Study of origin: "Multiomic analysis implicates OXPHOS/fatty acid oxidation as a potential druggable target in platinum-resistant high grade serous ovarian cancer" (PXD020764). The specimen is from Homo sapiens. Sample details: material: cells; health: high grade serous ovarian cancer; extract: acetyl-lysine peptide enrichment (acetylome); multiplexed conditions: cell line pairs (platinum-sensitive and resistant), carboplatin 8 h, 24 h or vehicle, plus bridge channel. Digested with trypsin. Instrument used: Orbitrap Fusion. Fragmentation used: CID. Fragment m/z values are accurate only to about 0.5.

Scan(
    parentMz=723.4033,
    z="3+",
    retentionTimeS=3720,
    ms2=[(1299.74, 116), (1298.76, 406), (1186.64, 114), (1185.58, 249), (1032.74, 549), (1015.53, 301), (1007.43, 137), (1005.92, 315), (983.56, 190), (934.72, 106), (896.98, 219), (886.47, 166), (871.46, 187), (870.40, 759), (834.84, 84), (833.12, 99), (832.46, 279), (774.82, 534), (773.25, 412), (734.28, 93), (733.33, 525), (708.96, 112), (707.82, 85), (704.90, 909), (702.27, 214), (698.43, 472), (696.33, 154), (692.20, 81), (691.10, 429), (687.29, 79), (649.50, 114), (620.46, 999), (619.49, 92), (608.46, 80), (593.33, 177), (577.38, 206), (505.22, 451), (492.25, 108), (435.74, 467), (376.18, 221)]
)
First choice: [TMT6plex]-AAQASDLEK[Acetyl]IHLDEK[TMT6plex] (secure, 99%)
Mods: a TMT 6/10/11-plex tag on the N-terminus, acetylation on K9 and a TMT 6/10/11-plex tag on K15; Elemental formula: C89[13C]8H160N22[15N]2O31; Precursor mass error: -0.4 ppm; Matched intensity: 69%; Species: Homo sapiens
Labelled peaks:
  376.18 y1
  435.74 y5(2+)
  492.25 y6(2+)
  505.22 y2
  577.38 y7(2+)
  593.33 b9(2+)
  620.46 y3
  698.43 y9(2+)
  733.33 y4
  734.28 y4 13C
  773.25 b6
  774.82 b12(2+)
  832.46 b13(2+)
  834.84 y12(2+)
  870.40 y5
  871.46 y5 13C
  886.47 b7
  896.98 b14(2+)
  934.72 y14(2+)
  983.56 y6
  1015.53 b8
  1185.58 b9
  1186.64 b9 13C
  1298.76 b10
  1299.74 b10 13C